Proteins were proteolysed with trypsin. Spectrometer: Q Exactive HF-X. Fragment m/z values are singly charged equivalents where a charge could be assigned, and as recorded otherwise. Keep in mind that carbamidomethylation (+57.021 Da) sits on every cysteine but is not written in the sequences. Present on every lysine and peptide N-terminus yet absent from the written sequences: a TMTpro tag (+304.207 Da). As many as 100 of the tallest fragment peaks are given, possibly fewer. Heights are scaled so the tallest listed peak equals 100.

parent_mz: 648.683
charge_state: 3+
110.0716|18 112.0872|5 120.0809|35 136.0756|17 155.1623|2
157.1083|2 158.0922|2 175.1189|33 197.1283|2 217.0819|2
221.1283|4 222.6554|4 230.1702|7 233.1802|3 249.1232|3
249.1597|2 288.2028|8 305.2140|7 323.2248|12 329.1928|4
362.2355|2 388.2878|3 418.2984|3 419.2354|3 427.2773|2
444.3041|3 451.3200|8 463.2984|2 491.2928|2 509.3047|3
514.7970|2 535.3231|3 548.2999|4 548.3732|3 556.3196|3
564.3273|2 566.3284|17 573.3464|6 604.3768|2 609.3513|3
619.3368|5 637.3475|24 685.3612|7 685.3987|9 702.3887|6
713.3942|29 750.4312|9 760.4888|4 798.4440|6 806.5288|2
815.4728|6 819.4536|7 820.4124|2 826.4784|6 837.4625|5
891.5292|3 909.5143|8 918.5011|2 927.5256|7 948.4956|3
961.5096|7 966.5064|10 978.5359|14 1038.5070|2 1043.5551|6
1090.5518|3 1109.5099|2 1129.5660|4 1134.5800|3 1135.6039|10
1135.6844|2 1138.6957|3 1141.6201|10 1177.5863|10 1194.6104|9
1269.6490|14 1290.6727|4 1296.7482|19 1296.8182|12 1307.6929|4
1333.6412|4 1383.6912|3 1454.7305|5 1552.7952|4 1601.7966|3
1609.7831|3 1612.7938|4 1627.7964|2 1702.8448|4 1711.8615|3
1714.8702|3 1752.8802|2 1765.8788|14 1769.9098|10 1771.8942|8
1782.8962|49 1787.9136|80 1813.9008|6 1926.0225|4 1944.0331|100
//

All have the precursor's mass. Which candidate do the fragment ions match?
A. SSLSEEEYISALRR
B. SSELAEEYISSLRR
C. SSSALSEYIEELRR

Answer: C (SSSALSEYIEELRR). How many b and y ions does each candidate match? 5 for A, 5 for B and 16 for C.

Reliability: 99%
Labelled peaks:
1944.0331 → precursor
175.1189 → y1
637.3475 → b4
136.0756 → imm(Y)
978.5359 → y7
966.5064 → b7
1769.9098 → b13
1177.5863 → y9-NH3
750.4312 → b5
1194.6104 → y9
685.3612 → y5-NH3
961.5096 → y7-NH3
305.2140 → intact tag
819.4536 → b6-H2O
815.4728 → y6
573.3464 → y4
798.4440 → y6-NH3
702.3887 → y5
619.3368 → b4-H2O
112.0872 → imm(R-NH3)
837.4625 → b6
222.6554 → y3 2+
1129.5660 → b8
1307.6929 → y10
1552.7952 → y13
548.2999 → b3-H2O
1290.6727 → y10-NH3
1090.5518 → y8-NH3
556.3196 → y4-NH3
609.3513 → a4
444.3041 → y3
948.4956 → b7-H2O
158.0922 → y1-NH3
427.2773 → y3-NH3
157.1083 → y1-H2O